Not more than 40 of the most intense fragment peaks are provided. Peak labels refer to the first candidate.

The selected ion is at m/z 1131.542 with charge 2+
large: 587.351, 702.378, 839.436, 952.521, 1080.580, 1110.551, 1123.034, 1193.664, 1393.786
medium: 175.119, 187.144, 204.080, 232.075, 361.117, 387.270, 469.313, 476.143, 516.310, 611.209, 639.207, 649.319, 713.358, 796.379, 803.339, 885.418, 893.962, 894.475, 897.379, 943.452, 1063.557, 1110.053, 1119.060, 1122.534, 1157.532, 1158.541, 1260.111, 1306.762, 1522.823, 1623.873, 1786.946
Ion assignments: 175.119 y1 +R; 387.270 y3 +IV; 516.310 y4 +E; 587.351 y5 +A; 702.378 y6 +D; 839.436 y7 +H; 952.521 y8 +L; 1080.580 y9 +Q; 1193.664 y10 +L; 1393.786 y12 +SL; 1522.823 y13 +E; 1623.873 y14 +T; 1786.946 y15 +Y; 893.962 y15++; 232.075 b2 +C(cam)A; 361.117 b3 +E; 476.143 b4 +D; 639.207 b5 +Y; 1063.557 y9-NH3; 204.080 a2; 611.209 a5; 1122.534 prec-H2O++; 1123.034 prec-NH3++
Candidate peptides:
#1 C(cam)AEDYTESLLQLHDAEIVR	0.99
Molecular formula: C96H152N26O35S
Intensity explained: 70%
Bond coverage: 15 of 18
Residues the ladder does not order: C1-A2, S8-L9, I17-V18

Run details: Species: Homo sapiens. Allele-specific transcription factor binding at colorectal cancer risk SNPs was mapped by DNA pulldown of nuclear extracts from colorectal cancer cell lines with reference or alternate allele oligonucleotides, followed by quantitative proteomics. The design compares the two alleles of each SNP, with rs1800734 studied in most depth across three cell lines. Sample conditions: strain: LoVo. The technique used to fragment the peptides was HCD.